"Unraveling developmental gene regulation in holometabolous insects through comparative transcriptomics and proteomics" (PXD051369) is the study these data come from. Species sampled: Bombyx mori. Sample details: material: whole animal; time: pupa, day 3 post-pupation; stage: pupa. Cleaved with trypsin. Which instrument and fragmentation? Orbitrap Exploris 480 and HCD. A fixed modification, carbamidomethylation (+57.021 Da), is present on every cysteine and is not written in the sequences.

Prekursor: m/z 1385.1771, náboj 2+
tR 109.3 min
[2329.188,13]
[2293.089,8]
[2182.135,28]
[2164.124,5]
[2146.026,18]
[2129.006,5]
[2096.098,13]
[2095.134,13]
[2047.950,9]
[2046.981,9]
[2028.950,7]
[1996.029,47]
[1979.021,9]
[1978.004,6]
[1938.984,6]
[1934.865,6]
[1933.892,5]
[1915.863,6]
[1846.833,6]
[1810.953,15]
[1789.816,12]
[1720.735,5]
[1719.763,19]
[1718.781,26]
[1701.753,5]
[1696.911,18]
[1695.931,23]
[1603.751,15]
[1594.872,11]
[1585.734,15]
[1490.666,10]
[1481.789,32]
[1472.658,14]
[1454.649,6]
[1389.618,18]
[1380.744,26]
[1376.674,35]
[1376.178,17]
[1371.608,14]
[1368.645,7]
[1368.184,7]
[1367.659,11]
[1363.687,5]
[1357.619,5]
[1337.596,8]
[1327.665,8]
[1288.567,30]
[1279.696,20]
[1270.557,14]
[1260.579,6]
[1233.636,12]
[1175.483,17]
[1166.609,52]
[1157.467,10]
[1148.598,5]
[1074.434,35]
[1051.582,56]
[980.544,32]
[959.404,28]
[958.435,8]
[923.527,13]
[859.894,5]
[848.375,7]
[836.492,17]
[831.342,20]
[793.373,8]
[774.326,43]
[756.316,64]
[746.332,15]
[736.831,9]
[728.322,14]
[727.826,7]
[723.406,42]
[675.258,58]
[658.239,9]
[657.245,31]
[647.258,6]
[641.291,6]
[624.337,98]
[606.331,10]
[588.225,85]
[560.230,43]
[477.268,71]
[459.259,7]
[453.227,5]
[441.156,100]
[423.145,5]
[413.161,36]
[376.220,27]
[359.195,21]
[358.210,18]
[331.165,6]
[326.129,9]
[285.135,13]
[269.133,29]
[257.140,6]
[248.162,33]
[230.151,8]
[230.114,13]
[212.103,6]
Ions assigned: 248.162 = y2; 376.220 = y3; 477.268 = y4; 624.337 = y5; 723.406 = y6; 836.492 = y7; 923.527 = y8; 980.544 = y9; 1051.582 = y10; 1166.609 = y11; 1279.696 = y12; 1380.744 = y13; 1481.789 = y14; 1594.872 = y15; 1695.931 = y16; 1810.953 = y17; 1996.029 = y19; 2182.135 = y21; 2329.188 = y22; 1233.636 = y23++; 1327.665 = y25++; 441.156 = b4; 588.225 = b5; 675.258 = b6; 774.326 = b7; 831.342 = b8; 959.404 = b9; 1074.434 = b10; 1175.483 = b11; 1288.567 = b12; 1389.618 = b13; 1490.666 = b14; 1603.751 = b15; 1718.781 = b16; 859.894 = b16++; 1789.816 = b17; 1846.833 = b18; 2146.026 = b21; 2293.089 = b22; 230.151 = y2-H2O; 358.210 = y3-H2O; 359.195 = y3-NH3; 459.259 = y4-H2O; 606.331 = y5-H2O; 1148.598 = y11-H2O; 1978.004 = y19-H2O; 1979.021 = y19-NH3; 2164.124 = y21-H2O; 423.145 = b4-H2O; 657.245 = b6-H2O; 756.316 = b7-H2O; 1157.467 = b11-H2O; 1270.557 = b12-H2O; 1371.608 = b13-H2O; 1472.658 = b14-H2O; 736.831 = b14-H2O++; 1585.734 = b15-H2O; 793.373 = b15-H2O++; 1701.753 = b16-NH3; 1915.863 = b19-H2O; 958.435 = b19-H2O++; 2028.950 = b20-H2O; 2129.006 = b21-NH3; 413.161 = a4; 560.230 = a5; 647.258 = a6; 746.332 = a7; 1260.579 = a12; 1376.178 = p-H2O++; 1376.674 = p-NH3++; 212.103 = int. TQ-H2O; 230.114 = int. TQ; 257.140 = int. HF-CO; 285.135 = int. HF; 326.129 = int. GMH; 331.165 = int. TQT
Assignment: DGMHFSVGQDTLTTIDAGSLVFTQTK
Reliability: confident
Modified residues: none
Precursor mass error: +2.5 ppm
Intensity explained: 88%
Bond coverage: 23 of 25
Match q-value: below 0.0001
Protein match: Hemolin (C4PAW6)
Neutral mass: 2768.340 Da